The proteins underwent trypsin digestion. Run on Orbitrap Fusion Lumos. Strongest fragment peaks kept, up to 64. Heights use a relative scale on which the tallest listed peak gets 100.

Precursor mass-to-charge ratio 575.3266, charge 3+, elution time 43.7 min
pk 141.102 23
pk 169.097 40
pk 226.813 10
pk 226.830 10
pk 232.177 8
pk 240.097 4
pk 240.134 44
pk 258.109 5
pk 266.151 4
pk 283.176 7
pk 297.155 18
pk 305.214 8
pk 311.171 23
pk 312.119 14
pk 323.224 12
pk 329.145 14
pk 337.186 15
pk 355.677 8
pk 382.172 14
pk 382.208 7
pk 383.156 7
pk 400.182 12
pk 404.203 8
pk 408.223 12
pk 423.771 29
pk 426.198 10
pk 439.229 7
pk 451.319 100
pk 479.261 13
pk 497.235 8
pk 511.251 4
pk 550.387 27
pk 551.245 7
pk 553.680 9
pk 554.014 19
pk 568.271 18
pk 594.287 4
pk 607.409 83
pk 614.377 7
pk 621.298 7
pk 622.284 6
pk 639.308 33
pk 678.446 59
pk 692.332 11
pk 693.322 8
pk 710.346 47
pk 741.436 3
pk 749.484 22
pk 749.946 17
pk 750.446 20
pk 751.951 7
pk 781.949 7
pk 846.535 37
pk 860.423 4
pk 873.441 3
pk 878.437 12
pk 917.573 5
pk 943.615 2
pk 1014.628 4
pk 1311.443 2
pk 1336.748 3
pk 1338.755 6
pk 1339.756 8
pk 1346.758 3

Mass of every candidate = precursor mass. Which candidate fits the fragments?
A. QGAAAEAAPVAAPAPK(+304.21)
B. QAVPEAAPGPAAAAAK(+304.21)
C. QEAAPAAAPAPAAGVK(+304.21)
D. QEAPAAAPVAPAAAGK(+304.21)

C, namely QEAAPAAAPAPAAGVK(+304.21).

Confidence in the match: 99%
Interpreted peaks: y(1) 451.319, y(2) 550.387, y(3) 607.409, y(4) 678.446, y(5) 749.484, y(6) 846.535, y(6)(2+) 423.771, y(7) 917.573, y(8) 1014.628, y(11)(2+) 614.377, b(2) 258.109, b(3) 329.145, b(4) 400.182, b(5) 497.235, b(6) 568.271, b(7) 639.308, b(8) 710.346, b(10) 878.437, b(2)-18 240.097, b(3)-17 312.119, b(4)-18 382.172, b(4)-17 383.156, b(6)-17 551.245, b(7)-18 621.298, b(7)-17 622.284, b(8)-18 692.332, b(8)-17 693.322, b(10)-18 860.423, internal-AP-28 141.102, internal-AP 169.097, internal-AAP 240.134, internal-PAP 266.151, internal-PAAG 297.155, internal-AAPA 311.171, internal-APAP 337.186, internal-PAAAP 408.223, internal-PAAAPA 479.261, whole tag 305.214